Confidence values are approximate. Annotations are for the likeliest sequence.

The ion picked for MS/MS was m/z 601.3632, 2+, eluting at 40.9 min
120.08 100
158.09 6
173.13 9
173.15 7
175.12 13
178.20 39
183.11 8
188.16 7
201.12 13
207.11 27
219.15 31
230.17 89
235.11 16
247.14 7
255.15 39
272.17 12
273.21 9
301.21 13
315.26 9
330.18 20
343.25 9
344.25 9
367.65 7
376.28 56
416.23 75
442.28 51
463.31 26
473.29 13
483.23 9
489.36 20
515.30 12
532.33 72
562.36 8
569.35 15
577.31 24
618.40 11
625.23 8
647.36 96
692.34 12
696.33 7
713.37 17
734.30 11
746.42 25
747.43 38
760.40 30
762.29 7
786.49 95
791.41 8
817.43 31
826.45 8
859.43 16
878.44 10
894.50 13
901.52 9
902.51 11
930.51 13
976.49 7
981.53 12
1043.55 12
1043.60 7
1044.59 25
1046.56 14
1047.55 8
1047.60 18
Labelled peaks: 376.28: y(1) +K[TMT6plex], 489.36: y(2) +L, 618.40: y(3) +E, 786.49: y(5) +PA, 901.52: y(6) +D, 301.21: b(1) +[TMT6plex]-A, 416.23: b(2) +D, 713.37: b(5) +PAE, 826.45: b(6) +L, 273.21: a(1), 230.17: tag ion
Best match: [TMT6plex]-ADPAELK[TMT6plex] [confident, 99%]
Monoisotopic mass: 1200.7120 Da
Bond coverage: 5 of 6
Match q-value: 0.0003
Protein match: Electrogenic aspartate/glutamate antiporter SLC25A13, mitochondrial (Slc25a13, Q9QXX4)
Precursor neutral mass: 1200.712 Da
Order not shown by the fragments: P3-A4
Probable co-eluting peptide: [TMT6plex]-LSNTDGLPR, charge 2, m/z 601.34; its peaks: 175.12: y(1), 272.17: y(2), 442.28: y(4), 760.40: b(5), 817.43: b(6), 859.43: y(8), 930.51: b(7)

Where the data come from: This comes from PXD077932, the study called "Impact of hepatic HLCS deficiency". Material from Mus musculus was analysed. Sample conditions: run type: fraction series; material: liver; genotype: Hlcs floxed; time: 24 h fasted; tmt mix: eGFP-injected control and iCre-injected Hlcs liver knockout; fraction: 16. Proteolysis was carried out with trypsin. Mass spectrometer Orbitrap Fusion Lumos, fragmentation HCD.